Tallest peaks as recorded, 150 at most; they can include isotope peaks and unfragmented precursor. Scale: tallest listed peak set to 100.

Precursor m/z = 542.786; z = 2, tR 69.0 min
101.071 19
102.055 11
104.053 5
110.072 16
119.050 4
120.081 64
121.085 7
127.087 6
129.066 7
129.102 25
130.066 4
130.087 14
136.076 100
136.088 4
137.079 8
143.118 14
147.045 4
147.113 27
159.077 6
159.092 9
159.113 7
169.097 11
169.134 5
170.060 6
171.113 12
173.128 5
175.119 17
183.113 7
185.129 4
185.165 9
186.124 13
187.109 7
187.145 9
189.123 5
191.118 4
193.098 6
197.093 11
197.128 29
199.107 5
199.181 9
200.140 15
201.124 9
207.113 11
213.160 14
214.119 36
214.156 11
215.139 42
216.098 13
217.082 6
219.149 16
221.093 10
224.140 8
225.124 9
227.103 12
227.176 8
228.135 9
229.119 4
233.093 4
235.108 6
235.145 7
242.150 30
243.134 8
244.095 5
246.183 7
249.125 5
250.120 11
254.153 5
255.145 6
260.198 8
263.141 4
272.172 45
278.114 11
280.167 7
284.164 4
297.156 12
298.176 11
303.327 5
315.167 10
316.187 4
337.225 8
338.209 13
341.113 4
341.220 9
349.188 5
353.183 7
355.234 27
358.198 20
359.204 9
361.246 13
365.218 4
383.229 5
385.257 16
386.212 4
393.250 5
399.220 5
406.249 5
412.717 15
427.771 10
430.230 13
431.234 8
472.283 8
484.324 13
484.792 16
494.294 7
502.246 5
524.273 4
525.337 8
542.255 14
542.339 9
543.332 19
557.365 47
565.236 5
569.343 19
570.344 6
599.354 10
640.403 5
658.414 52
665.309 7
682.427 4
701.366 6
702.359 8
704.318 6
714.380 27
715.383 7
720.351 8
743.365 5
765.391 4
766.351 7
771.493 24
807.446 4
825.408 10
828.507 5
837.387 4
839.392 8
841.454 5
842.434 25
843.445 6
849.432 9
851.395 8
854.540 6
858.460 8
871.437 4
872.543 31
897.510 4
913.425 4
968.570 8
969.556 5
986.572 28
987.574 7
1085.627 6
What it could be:
- EIQDDVLPR (confidence 99%)
Chemical formula: C46H77N13O17
Calculated mass: 1083.5560 Da
Cleavages seen: 7 of 8
Measured neutral mass: 1083.557 Da
Residues the ladder does not order: E1-I2
Assignments:
ion	m/z
imm Q	101.07
a1+	102.06
y1+	175.12
a2+	215.14
b2-H2O+	225.12
b2+	243.13
y2-NH3+	255.15
y2+	272.17
b3-H2O+	353.18
y3+	385.26
y7-H2O++	412.72
y4+	484.32
y5+	599.35
y6+	714.38
y6+ isotope	715.38
y7-NH3+	825.41
y7+	842.43
y7+ isotope	843.45

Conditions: The protein sample was treated with trypsin for digestion. Fragmentation used: HCD.